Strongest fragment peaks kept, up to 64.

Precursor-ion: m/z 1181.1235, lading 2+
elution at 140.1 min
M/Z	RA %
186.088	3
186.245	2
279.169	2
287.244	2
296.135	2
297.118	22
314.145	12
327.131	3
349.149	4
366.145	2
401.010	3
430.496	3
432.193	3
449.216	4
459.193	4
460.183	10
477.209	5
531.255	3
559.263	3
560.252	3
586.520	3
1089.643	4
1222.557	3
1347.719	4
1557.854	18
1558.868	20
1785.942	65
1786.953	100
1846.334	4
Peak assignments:
y(10): 1089.643
y(12): 1347.719
y(14): 1557.854
y(16): 1785.942
b(2): 186.088
b(3): 314.145
b(4): 477.209
b(3)-H2O: 296.135
b(3)-NH3: 297.118
b(4)-H2O: 459.193
b(4)-NH3: 460.183
a(4): 449.216
GQY internal: 349.149
y(14) isotope: 1558.868
y(16) isotope: 1786.953
Plausible peptides: {"QGQYVPMPIEEQVAIIYAGVR": "90%"}
Mods: none; Elemental formula: C107H169N27O31S; Share of listed intensity explained: 88%; Bond coverage: 7 of 20; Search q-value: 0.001; Neutral mass: 2360.232 Da; Stretches of unproven order: Q1-G2, P6-M7, P8-I9, Q12-R21

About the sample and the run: organism=Mytilus edulis. The sample: material: digestive gland mitochondria; extract: phosphoprotein enrichment; treatment: normoxic control. The protease used was trypsin. The spectra were recorded on Q Exactive.